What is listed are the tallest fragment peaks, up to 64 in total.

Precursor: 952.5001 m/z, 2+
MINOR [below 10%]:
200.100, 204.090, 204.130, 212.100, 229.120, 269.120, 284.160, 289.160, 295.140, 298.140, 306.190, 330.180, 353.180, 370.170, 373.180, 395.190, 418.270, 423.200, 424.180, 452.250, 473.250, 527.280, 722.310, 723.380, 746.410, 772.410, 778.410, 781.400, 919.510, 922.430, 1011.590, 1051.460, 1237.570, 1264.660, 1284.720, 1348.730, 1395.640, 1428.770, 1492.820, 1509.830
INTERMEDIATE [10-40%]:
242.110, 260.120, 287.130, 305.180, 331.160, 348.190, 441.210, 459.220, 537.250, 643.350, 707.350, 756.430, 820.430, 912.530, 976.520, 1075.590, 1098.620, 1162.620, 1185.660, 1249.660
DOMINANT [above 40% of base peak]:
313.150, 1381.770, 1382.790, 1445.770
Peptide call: TASAQPVSSVGVLGLGTM[Oxidation]GR - very strong
Formula: C79H138N24O28S | Mass error: +1.2 ppm | Share of listed intensity explained: 64% | Species: Rattus norvegicus | Observed mass: 1902.986 Da
Fragment matches: 242.110 (b(3)-H2O), 260.120 (b(3)), 284.160 (internal PVS), 313.150 (b(4)-H2O), 331.160 (b(4)), 441.210 (b(5)-H2O), 459.220 (b(5)), 527.280 (internal PVSSVG), 537.250 (y(5)), 643.350 (y(7)-CH4SO), 707.350 (y(7)), 723.380 (y(15) 2+), 756.430 (y(8)-CH4SO), 778.410 (y(16)-H2O 2+), 820.430 (y(8)), 919.510 (y(9)), 976.520 (y(10)), 1011.590 (y(11)-CH4SO), 1075.590 (y(11)), 1098.620 (y(12)-CH4SO), 1162.620 (y(12)), 1185.660 (y(13)-CH4SO), 1249.660 (y(13)), 1284.720 (y(14)-CH4SO), 1348.730 (y(14)), 1381.770 (y(15)-CH4SO), 1428.770 (y(15)-NH3), 1445.770 (y(15)), 1509.830 (y(16)-CH4SO)

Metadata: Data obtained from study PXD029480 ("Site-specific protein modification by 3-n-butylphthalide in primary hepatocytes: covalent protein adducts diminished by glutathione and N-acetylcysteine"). Sample: Rattus norvegicus. Digested with trypsin. MS/MS acquired on Q Exactive HF-X.